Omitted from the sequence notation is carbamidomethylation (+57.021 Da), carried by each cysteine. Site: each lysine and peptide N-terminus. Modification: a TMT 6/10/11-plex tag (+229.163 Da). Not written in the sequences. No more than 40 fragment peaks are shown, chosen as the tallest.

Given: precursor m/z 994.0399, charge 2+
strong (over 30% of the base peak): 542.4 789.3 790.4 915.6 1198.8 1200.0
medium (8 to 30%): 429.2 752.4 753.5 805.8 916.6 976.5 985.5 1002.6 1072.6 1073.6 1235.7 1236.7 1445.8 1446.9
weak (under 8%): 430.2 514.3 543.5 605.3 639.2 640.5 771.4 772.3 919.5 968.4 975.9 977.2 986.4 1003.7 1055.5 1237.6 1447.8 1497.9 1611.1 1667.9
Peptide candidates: {"AQIPIYSPVPSNLGSTN": 0.99}
PTMs: only the fixed ones
Theoretical neutral mass: 1986.0625 Da
Matched intensity: 61%
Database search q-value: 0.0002
Protein: Dipeptidyl peptidase 1 (PAPYR_160, A0ABQ8UV17)
Position in protein: 476-492
Species: Paratrimastix pyriformis
Residues the ladder does not order: A1-Q2, P4-I5, P8-V9, P10-S11, N12-N17
Peak annotations:
mz,ion
605.3,y(6)+
789.3,y(8)+
985.5,y(10)+
1072.6,y(11)+
1235.7,y(12)+
1445.8,y(14)+
429.2,b(2)+
542.4,b(3)+
752.4,b(5)+
915.6,b(6)+
1002.6,b(7)+
1198.8,b(9)+
771.4,y(8)-H2O+
772.3,y(8)-NH3+
968.4,y(10)-NH3+
1055.5,y(11)-NH3+
514.3,a(3)+
430.2,b(2)+ iso1
543.5,b(3)+ iso1
753.5,b(5)+ iso1
790.4,y(8)+ iso1
986.4,y(10)+ iso1

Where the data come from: Taxon: Paratrimastix pyriformis. Conditions of this sample: material: cells; tmt channels: differential centrifugation subcellular fractions (LOPIT). Digestion was done with trypsin. Setup: Orbitrap Fusion, CID. Expect fragment mass errors of up to 0.5 m/z.